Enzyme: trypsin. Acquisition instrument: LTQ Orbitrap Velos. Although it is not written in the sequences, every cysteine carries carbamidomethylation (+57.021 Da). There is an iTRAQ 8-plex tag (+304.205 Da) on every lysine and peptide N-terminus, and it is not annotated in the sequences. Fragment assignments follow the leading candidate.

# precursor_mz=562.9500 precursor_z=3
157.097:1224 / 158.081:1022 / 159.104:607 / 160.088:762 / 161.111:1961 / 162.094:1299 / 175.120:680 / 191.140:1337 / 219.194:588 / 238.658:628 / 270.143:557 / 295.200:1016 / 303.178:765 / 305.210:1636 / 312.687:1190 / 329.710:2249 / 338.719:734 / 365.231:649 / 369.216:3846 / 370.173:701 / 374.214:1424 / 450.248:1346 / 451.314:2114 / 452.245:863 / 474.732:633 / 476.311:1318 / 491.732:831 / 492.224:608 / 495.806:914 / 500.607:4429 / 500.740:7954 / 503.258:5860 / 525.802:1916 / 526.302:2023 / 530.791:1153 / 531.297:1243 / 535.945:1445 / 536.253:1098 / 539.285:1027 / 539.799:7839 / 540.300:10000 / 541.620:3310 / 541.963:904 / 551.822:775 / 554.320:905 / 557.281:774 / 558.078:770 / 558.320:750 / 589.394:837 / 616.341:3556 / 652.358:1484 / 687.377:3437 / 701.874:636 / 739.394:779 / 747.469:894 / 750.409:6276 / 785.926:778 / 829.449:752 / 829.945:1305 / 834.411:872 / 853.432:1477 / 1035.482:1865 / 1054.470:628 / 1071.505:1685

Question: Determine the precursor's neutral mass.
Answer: The value is 1685.828 Da, the product of (m/z − 1.00728) and 3.

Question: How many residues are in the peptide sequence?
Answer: 13 residues long.

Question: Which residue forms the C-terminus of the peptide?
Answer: R = arginine.

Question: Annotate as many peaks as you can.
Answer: 503.26 y5, 616.34 y6, 687.38 y7, 541.62 parent-CH4SO 3+, 1035.48 y10, 1071.51 b7, 305.21 whole tag, 652.36 b3, 853.43 b5, 374.21 y4, 539.29 b2, 834.41 y8, 452.25 b1, 739.39 b4, 557.28 parent-NH3 3+, 303.18 y3, 175.12 y1, 474.73 y9 2+, 1054.47 b7-NH3

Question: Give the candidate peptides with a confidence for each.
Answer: M[Oxidation]SISNM[Oxidation]AIEAGAR (very high)